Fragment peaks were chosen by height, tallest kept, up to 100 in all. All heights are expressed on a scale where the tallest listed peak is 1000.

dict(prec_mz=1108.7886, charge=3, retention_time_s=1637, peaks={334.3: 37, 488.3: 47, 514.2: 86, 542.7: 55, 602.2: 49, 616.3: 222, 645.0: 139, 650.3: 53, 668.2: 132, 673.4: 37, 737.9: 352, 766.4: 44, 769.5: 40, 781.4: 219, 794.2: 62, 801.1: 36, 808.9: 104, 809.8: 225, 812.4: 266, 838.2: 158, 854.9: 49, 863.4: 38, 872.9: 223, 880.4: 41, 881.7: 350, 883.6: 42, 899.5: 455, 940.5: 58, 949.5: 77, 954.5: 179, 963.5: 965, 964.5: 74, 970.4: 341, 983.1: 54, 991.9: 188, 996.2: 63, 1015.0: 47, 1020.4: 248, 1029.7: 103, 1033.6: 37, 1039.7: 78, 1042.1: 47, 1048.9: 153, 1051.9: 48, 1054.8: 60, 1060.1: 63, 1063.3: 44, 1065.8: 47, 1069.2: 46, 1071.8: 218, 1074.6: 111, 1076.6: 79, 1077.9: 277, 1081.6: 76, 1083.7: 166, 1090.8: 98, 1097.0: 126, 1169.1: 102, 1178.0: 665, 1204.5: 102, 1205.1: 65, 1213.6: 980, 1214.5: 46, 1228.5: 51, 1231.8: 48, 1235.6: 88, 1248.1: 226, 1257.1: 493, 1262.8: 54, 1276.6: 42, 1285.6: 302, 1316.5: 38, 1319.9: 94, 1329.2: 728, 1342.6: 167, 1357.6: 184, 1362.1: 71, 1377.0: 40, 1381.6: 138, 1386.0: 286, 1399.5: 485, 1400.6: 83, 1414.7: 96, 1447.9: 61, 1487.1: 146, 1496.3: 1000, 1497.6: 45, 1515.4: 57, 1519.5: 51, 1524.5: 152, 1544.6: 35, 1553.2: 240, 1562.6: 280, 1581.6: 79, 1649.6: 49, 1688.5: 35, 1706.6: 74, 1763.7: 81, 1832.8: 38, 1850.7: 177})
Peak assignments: y5 (334.3), y9 (668.2), y11 +GS (812.4), y12 +S (899.5), y13 +A (970.4), y15 +EE (1228.5), y17 +GG (1342.6), y18 +G (1399.5), y19 +Y (1562.6), y20 +S (1649.6), y21 +G (1706.6), y22 +G (1763.7), y23 +S (1850.7), y38++ (1519.5), b4 (488.3), b7 +GSH (769.5), b9 +GG (883.6), b10 +G (940.5), b11++ +S (514.2), b13++ +GF (616.3), b14++ +G (645.0), b15++ +G (673.4), b16++ +E (737.9), b17++ +S (781.4), b18++ +G (809.8), b19++ +G (838.2), b20++ +S (881.7), b21++ +Y (963.5), b22++ +G (991.9), b23++ +G (1020.4), b24++ +G (1048.9), b26++ +EE (1178.0), b28++ +AS (1257.1), b30++ +GS (1329.2), b31++ +G (1357.6), b32++ +G (1386.0), b33++ +G (1414.7), b34++ +Y (1496.3), b35++ +G (1524.5), b36++ +G (1553.2), y9-H2O (650.3), y11-H2O (794.2), b20-H2O++ (872.9), b21-H2O++ (954.5), b26-H2O++ (1169.1), b27-H2O++ (1204.5), b28-H2O++ (1248.1), b29-H2O++ (1276.6), b34-H2O++ (1487.1), b27++ or b13-H2O (1213.6), y16 or b29++ (1285.6), y34-H2O++ or y18-H2O (1381.6), y18 isotope (1400.6)
Potential peptides:
1. [TMT6plex]-GGSGGSHGGGSGFGGESGGSYGGGEEASGSGGGYGGGSG - almost certain
Mods: a TMT 6/10/11-plex tag on the N-terminus
Elemental formula: C129[13C]4H191N42[15N]O58
Precursor error: +0.5 ppm
Share of listed intensity explained: 79%
Backbone bonds with an ion: 28 of 38
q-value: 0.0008
Source protein: Keratin, type I cytoskeletal 9 (KRT9, P35527)
Position in protein: 580-618
Protein's organism: Homo sapiens
Precursor neutral mass: 3323.344 Da

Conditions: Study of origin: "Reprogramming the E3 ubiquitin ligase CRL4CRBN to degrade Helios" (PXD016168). The sample was obtained from Homo sapiens. Experimental condition: run type: fraction series; strain: Jurkat; material: cells; health: T-cell acute lymphoblastic leukemia cell line; time: 4 hours; tmt channels: vehicle (DMSO) x3, ALV1 1 µM, ALV2 1 µM; fraction: 23. Cleaved with trypsin. Spectra were recorded on Orbitrap Fusion Lumos using CID fragmentation. Fragment masses are of low resolution, good to about 0.5 m/z.